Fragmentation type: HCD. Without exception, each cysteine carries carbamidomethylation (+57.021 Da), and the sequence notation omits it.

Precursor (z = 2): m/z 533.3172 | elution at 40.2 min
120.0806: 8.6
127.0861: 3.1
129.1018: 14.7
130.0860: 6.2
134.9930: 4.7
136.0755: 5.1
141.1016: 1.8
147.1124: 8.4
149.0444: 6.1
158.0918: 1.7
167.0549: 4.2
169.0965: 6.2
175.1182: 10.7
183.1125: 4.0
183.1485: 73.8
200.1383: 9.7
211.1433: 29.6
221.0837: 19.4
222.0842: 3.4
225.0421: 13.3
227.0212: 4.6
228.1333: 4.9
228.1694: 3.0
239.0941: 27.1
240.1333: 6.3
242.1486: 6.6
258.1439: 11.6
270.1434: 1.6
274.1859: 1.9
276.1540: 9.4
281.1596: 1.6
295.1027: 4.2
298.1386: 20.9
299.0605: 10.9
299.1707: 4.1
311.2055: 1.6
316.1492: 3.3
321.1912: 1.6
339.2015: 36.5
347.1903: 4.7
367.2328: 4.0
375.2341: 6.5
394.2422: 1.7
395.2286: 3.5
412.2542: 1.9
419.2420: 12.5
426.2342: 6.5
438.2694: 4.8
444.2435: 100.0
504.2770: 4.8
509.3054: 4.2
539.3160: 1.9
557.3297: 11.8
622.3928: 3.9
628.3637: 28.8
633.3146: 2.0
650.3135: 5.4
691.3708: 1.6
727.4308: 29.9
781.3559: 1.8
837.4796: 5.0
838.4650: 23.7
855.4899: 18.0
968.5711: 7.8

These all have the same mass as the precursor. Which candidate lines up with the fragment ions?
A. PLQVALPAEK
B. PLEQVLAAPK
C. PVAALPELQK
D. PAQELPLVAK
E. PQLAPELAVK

Option A, PLQVALPAEK. The counts of b and y ions that match are 14 for A, 4 for B, 4 for C, 3 for D and 4 for E.

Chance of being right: 99%
Peak identities: 444.2435 -> y4 | 183.1485 -> a2 | 339.2015 -> b3 | 727.4308 -> y7 | 211.1433 -> b2 | 628.3637 -> y6 | 838.4650 -> y8-NH3 | 298.1386 -> int(PAE) | 855.4899 -> y8 | 129.1018 -> y1-H2O | 419.2420 -> y8-H2O(2+) | 557.3297 -> y5 | 258.1439 -> y2-H2O | 200.1383 -> int(QV-CO) | 276.1540 -> y2 | 147.1124 -> y1 | 968.5711 -> y9 | 242.1486 -> int(LQ) | 426.2342 -> y4-H2O | 169.0965 -> int(PA) | 130.0860 -> y1-NH3 | 837.4796 -> y8-H2O | 228.1333 -> int(QV) | 438.2694 -> b4 | 347.1903 -> y3 | 509.3054 -> b5 | 299.1707 -> int(QVA) | 622.3928 -> b6 | 539.3160 -> y5-H2O | 412.2542 -> int(LQVA) | 141.1016 -> int(PA-CO) | 321.1912 -> b3-H2O | 311.2055 -> a3